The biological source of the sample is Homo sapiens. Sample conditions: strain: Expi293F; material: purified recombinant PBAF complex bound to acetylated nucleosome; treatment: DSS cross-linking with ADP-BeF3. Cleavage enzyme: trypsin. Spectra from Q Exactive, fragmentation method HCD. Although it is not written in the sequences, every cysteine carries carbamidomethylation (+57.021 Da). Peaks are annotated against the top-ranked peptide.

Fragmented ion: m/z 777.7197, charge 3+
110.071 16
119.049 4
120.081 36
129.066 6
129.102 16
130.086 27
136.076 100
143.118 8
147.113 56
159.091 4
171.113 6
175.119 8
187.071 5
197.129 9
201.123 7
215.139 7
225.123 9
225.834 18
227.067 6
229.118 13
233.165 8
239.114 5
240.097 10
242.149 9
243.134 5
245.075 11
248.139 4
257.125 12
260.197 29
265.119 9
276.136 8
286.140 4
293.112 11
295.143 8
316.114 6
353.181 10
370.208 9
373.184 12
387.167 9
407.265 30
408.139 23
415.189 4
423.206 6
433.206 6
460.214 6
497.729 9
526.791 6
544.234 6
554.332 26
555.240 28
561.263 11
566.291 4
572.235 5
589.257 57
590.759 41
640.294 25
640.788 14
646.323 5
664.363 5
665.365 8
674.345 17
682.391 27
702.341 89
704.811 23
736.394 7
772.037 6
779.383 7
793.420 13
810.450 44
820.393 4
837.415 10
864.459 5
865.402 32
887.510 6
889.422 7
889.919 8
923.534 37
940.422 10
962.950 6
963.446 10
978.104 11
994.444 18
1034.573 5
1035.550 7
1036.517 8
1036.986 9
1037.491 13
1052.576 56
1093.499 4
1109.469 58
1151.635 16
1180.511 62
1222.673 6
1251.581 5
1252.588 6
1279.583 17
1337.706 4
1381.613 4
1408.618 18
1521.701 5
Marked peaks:
147.113 → y1
260.197 → y2
407.265 → y3
554.332 → y4
682.391 → y5
810.450 → y6
923.534 → y7
1052.576 → y8
526.791 → y8++
1151.635 → y9
1222.673 → y10
1337.706 → y11
373.184 → b3
460.214 → b4
589.257 → b5
702.341 → b6
865.402 → b7
433.206 → b7++
994.444 → b8
497.729 → b8++
1109.469 → b9
555.240 → b9++
1180.511 → b10
590.759 → b10++
1279.583 → b11
640.294 → b11++
1408.618 → b12
704.811 → b12++
1521.701 → b13
889.422 → b15++
962.950 → b16++
129.102 → y1-H2O
130.086 → y1-NH3
665.365 → y5-NH3
793.420 → y6-NH3
1034.573 → y8-H2O
1035.550 → y8-NH3
572.235 → b5-NH3
561.263 → a5
674.345 → a6
837.415 → a7
1251.581 → a11
772.037 → parent-NH3+++
143.118 → internal-AV-CO
171.113 → internal-AV
187.071 → internal-DA
201.123 → internal-VE-CO
215.139 → internal-EI-CO
225.123 → internal-EI-H2O
227.067 → internal-ED-H2O
229.118 → internal-VE
242.149 → internal-LQ
243.134 → internal-EI
245.075 → internal-ED
248.139 → internal-QF-CO
257.125 → internal-QQ
265.119 → internal-YE-CO
276.136 → internal-QF
286.140 → internal-DAV
293.112 → internal-YE
295.143 → internal-FF
316.114 → internal-EDA
370.208 → internal-LQQ
408.139 → internal-YED
423.206 → internal-QFF
120.081 → F immonium
136.076 → Y immonium
889.919 → b15++ iso1
963.446 → b16++ iso1
1252.588 → a11 iso1
Top candidate: RTDSEIYEDAVELQQFFIK (prob. 0.99)
Mods: none
Precursor error: -2.5 ppm
Backbone bonds with an ion: 16 of 18
Protein: Protein polybromo-1 (PBRM1, Q86U86)
Protein's organism: Homo sapiens
Neutral mass: 2330.137 Da
Order taken from the database: R1-D3